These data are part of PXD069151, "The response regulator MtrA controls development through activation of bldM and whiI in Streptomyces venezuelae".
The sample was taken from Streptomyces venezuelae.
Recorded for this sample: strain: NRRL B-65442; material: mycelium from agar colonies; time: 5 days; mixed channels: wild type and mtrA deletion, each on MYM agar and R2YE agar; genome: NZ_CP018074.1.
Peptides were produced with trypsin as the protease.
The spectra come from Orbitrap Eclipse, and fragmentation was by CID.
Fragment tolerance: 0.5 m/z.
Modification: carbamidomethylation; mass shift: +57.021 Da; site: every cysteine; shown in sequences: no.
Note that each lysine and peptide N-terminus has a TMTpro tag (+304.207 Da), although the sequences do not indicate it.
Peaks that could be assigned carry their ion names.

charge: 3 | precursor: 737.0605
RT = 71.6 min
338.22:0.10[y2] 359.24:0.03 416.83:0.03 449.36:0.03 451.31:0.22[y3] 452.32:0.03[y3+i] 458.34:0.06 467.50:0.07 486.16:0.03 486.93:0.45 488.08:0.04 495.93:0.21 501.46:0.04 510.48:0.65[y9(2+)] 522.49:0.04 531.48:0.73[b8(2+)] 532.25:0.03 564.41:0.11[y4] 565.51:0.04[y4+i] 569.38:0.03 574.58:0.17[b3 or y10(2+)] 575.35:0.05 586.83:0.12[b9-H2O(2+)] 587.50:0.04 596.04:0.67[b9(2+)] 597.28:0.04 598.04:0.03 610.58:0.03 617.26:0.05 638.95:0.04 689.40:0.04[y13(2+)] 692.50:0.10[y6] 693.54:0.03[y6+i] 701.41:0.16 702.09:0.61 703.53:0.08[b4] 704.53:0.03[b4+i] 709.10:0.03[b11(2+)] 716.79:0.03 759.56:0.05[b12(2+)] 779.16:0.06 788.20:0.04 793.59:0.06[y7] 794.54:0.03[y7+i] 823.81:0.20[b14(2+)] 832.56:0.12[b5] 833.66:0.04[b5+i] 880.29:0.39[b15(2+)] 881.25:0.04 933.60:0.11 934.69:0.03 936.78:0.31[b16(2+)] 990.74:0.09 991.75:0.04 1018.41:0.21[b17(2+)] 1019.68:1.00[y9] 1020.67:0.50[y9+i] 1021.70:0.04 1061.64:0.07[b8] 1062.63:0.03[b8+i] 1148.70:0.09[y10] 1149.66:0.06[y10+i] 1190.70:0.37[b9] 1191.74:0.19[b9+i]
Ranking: {"GLVEEAGTEPETGAILYR": "99%"}
Modified residues: only the fixed ones
Chemical formula: C91[13C]7H158N22[15N]2O33
Theoretical neutral mass: 2208.1599 Da
Error: -0.1 ppm
Bond coverage: 10 of 17
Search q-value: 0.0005
Protein: SMC-Scp complex subunit ScpB (scpB, A0A5P2DFT3)
Protein positions: 136-153
Organism: Streptomyces venezuelae
Precursor neutral mass: 2208.160 Da
Order taken from the database: G1-E4, A6-T8, P10-E11, G13-A14